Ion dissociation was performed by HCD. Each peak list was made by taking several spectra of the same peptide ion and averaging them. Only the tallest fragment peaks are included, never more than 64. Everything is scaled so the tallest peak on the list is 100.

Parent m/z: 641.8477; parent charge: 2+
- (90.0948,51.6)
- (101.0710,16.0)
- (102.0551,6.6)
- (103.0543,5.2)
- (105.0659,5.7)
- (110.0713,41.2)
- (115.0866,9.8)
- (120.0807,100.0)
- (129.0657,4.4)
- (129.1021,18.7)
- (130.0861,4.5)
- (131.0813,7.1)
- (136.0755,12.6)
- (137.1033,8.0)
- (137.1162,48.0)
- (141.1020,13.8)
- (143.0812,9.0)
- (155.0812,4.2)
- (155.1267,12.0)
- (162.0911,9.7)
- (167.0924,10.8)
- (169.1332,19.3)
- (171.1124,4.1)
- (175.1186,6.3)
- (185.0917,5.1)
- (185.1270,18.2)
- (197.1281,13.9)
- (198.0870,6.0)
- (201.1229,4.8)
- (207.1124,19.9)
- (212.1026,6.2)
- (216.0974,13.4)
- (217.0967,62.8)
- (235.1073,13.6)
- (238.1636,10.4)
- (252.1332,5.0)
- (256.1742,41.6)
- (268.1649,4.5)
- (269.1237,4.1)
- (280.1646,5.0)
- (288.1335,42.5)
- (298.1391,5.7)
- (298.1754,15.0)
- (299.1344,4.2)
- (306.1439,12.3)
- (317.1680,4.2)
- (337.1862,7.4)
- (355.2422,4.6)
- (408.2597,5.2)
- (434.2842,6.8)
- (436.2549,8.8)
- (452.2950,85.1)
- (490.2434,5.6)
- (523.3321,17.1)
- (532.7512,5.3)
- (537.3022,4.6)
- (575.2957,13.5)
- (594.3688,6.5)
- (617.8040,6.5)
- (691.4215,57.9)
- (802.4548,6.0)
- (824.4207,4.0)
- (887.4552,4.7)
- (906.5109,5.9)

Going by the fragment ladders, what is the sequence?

Since the precursor at m/z 641.8477 has charge 2+, its neutral mass is 1281.681 Da.

y ladder as read from the C-terminus, with water plus a proton (19.018) as the base:
y1 155.1267: +136.1089 = K(+8.01)
y2 256.1742: +101.0475 = T
y3 355.2422: +99.0680 = V
y4 452.2950: +97.0528 = P
y5 523.3321: +71.0371 = A
y6 594.3688: +71.0367 = A
y7 691.4215: +97.0527 = P
y9 906.5109: +215.0894 = possibly N + T, or Q + S (order not shown)
Delta (MH+ - last y): 376.18 = a gap of unknown composition

b series, N-terminal end first, starting from the mass of a proton (1.007):
b2 235.1073: +234.1000 = possibly A + Y, or F + S, or H + P (order not shown)
b3 306.1439: +71.0366 = A

Joining the ladders at b 306.1439 and y 906.5109: 71.04 = A

From these steps alone: (234.1000 Da)AA(215.0894 Da)PAAPVTK(+8.01).

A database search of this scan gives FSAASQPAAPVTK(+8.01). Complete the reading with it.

The gap of 234.1000 is FS, calculated 234.100.
The gap of 215.0894 is SQ, calculated 215.091.
Calculated mass 1281.681 Da; observed 1281.681 Da.

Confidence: 0.99
Identified fragments: 155.13 y1; 256.17 y2; 355.24 y3; 452.30 y4; 523.33 y5; 594.37 y6; 691.42 y7; 906.51 y9; 235.11 b2; 306.14 b3; 137.12 y1-H2O; 238.16 y2-H2O; 434.28 y4-H2O; 802.45 y8-NH3; 217.10 b2-H2O; 288.13 b3-H2O; 207.11 a2; 115.09 internal AA-CO; 143.08 internal AA; 169.13 internal PV-CO; 197.13 internal PV; 198.09 internal SQ-H2O; 201.12 internal VT; 216.10 internal SQ; 268.16 internal APV; 280.16 internal PVT-H2O; 298.18 internal PVT; 337.19 internal PAAP; 436.25 internal PAAPV; 537.30 internal PAAPVT; 101.07 immonium Q; 120.08 immonium F